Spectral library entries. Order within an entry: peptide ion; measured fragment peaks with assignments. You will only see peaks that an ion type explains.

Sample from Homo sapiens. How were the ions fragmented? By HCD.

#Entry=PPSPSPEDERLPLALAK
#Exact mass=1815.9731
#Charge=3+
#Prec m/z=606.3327
| m/z (Th) | Height | ion |
| ----- | ----- | ----- |
| 129.103 | 641 | y1-H2O |
| 130.087 | 241 | y1-NH3 |
| 147.113 | 409 | y1 |
| 157.098 | 183 | int(PS-CO) |
| 185.093 | 269 | int(PS) |
| 195.114 | 97 | b2 |
| 200.140 | 96 | y2-H2O |
| 218.151 | 278 | y2 |
| 282.146 | 188 | b3 |
| 331.234 | 102 | y3 |
| 342.131 | 69 | int(PED) |
| 448.220 | 198 | b5-H2O |
| 505.823 | 1000 | y9^2 |
| 512.620 | 115 | y14^3 |
| 526.216 | 81 | int(PSPED) |
| 573.981 | 171 | y16^3 |
| 603.299 | 128 | b11^2 |
| 612.416 | 79 | y6 |
| 676.386 | 199 | y12^2 |
| 692.328 | 73 | b7 |
| 708.370 | 92 | b13^2 |
| 708.868 | 114 | b13^2 iso1 |
| 719.898 | 120 | y13^2 |
| 735.376 | 74 | b14-NH3^2 |
| 743.882 | 486 | b14^2 |
| 768.426 | 721 | y14^2 |
| 800.424 | 261 | b15^2 |
| 800.925 | 312 | b15^2 iso1 |
| 807.349 | 504 | b8 |
| 811.942 | 410 | y15^2 |
| 835.943 | 193 | b16^2 |
| 860.468 | 507 | y16^2 |
ID confidence: 0.99

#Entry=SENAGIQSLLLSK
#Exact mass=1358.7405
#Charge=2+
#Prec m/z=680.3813
| m/z (Th) | Height | ion |
| ----- | ----- | ----- |
| 101.072 | 177 | Imm-Q |
| 129.103 | 358 | y1-H2O |
| 130.087 | 91 | y1-NH3 |
| 147.113 | 218 | y1 |
| 158.093 | 201 | int(NA-CO) |
| 173.129 | 761 | int(SL-CO) |
| 186.088 | 289 | int(NA) |
| 189.087 | 504 | a2 |
| 201.124 | 328 | int(SL) |
| 217.082 | 636 | b2 |
| 234.145 | 529 | y2 |
| 243.110 | 148 | int(NAG) |
| 331.125 | 476 | b3 |
| 347.229 | 295 | y3 |
| 356.194 | 65 | int(NAGI) |
| 374.169 | 78 | a4 |
| 402.162 | 234 | b4 |
| 442.158 | 99 | b5-NH3 |
| 459.185 | 108 | b5 |
| 460.313 | 228 | y4 |
| 555.241 | 70 | b6-NH3 |
| 572.263 | 80 | b6 |
| 573.397 | 82 | y5 |
| 660.430 | 279 | y6 |
| 671.372 | 75 | prec-H2O^2 |
| 671.867 | 98 | prec-NH3^2 |
| 771.463 | 171 | y7-NH3 |
| 788.488 | 673 | y7 |
| 901.575 | 237 | y8 |
| 958.594 | 1000 | y9 |
| 1029.633 | 316 | y10 |
| 1143.677 | 301 | y11 |
ID confidence: 0.99

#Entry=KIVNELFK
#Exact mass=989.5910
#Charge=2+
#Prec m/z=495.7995
| m/z (Th) | Height | ion |
| ----- | ----- | ----- |
| 120.080 | 149 | Imm-F |
| 129.101 | 1000 | y1-H2O |
| 130.085 | 178 | y1-NH3 |
| 147.112 | 197 | y1 |
| 185.164 | 31 | int(IV-CO) |
| 213.158 | 22 | int(IV) |
| 214.117 | 96 | int(VN) |
| 214.189 | 44 | a2 |
| 224.174 | 55 | b2-H2O |
| 225.158 | 76 | b2-NH3 |
| 226.081 | 47 | int(NE-H2O) |
| 242.185 | 37 | b2 |
| 244.091 | 143 | int(NE) |
| 276.169 | 62 | y2-H2O |
| 294.179 | 281 | y2 |
| 313.256 | 22 | a3 |
| 323.241 | 33 | b3-H2O |
| 327.200 | 29 | int(IVN) |
| 339.164 | 55 | int(NEL-H2O) |
| 341.253 | 27 | b3 |
| 343.159 | 220 | int(VNE) |
| 357.174 | 207 | int(NEL) |
| 407.263 | 156 | y3 |
| 456.242 | 228 | int(IVNE) |
| 487.286 | 42 | prec-NH3^2 |
| 504.241 | 56 | int(NELF) |
| 518.294 | 32 | y4-H2O |
| 536.305 | 61 | y4 |
| 567.310 | 77 | b5-NH3 |
| 584.337 | 57 | b5 |
| 633.323 | 36 | y5-NH3 |
| 650.347 | 139 | y5 |
| 669.424 | 22 | a6 |
| 680.393 | 30 | b6-NH3 |
| 697.419 | 45 | b6 |
| 749.414 | 521 | y6 |
| 862.497 | 288 | y7 |
ID confidence: 0.99

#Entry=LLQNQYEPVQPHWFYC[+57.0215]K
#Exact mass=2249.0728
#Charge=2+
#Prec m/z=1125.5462
| m/z (Th) | Height | ion |
| ----- | ----- | ----- |
| 101.071 | 426 | Imm-Q |
| 102.055 | 70 | Imm-E |
| 110.071 | 76 | Imm-H |
| 120.081 | 219 | Imm-F |
| 129.102 | 548 | y1-H2O |
| 130.086 | 67 | y1-NH3 |
| 136.076 | 284 | Imm-Y |
| 147.112 | 154 | y1 |
| 199.180 | 366 | a2 |
| 227.176 | 234 | b2 |
| 235.118 | 204 | int(PH) |
| 242.150 | 219 | int(LQ) |
| 243.109 | 496 | int(QN) |
| 307.143 | 458 | y2 |
| 325.186 | 159 | int(PVQ) |
| 355.233 | 210 | b3 |
| 371.168 | 159 | int(QNQ) |
| 406.173 | 190 | int(NQY) |
| 469.277 | 167 | b4 |
| 470.209 | 305 | y3 |
| 580.306 | 157 | b5-NH3 |
| 597.334 | 173 | b5 |
| 617.280 | 287 | y4 |
| 803.353 | 344 | y5 |
| 940.408 | 245 | y6 |
| 1037.465 | 1000 | y7 |
| 1148.493 | 173 | y8-NH3 |
| 1165.529 | 154 | y8 |
| 1361.643 | 798 | y10 |
| 1472.685 | 113 | y11-H2O |
| 1490.679 | 154 | y11 |
| 1653.746 | 243 | y12 |
ID confidence: 0.99